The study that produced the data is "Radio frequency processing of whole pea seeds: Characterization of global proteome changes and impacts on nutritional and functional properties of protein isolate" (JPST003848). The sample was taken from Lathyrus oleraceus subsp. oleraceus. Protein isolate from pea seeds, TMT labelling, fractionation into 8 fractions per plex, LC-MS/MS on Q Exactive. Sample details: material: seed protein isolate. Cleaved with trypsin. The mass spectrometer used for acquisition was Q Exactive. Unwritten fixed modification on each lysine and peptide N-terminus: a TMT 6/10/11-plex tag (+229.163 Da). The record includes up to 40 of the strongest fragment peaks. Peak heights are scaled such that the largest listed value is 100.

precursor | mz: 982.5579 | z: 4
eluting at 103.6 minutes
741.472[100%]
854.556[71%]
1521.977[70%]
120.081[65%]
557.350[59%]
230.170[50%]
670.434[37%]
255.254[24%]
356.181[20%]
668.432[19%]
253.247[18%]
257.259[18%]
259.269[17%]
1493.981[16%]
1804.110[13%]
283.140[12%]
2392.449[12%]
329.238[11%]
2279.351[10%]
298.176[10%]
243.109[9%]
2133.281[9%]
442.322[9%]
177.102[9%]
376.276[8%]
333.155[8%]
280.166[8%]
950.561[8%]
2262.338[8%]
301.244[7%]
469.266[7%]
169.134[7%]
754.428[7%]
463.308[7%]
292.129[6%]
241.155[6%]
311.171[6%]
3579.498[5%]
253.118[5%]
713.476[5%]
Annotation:
120.081: F immonium
230.170: intact tag
243.109: internal QN
253.118: y(2)
280.166: internal PSL-H2O
283.140: internal PGQ
292.129: y(3)-H2O
298.176: internal PSL
301.244: a(1)
311.171: internal PVN
329.238: b(1)
442.322: b(2)
557.350: b(3)
668.432: internal PVNK
670.434: b(4)
713.476: a(5)
741.472: b(5)
854.556: b(6)
1493.981: a(10)
1521.977: b(10)
1804.110: b(13)
2262.338: b(17)-NH3
2279.351: b(17)
2392.449: b(18)
First choice: VLDLAIPVNKPGQLQSFLLSGTQNQPSLLSGFS, 90%
Elemental formula: C173[13C]8H294N42[15N]2O52; Calculated mass: 3926.1923 Da; Precursor mass error: +2.6 ppm; Bond coverage: 11 of 32; Observed mass: 3926.202 Da; Specificity: one end was not made by the enzyme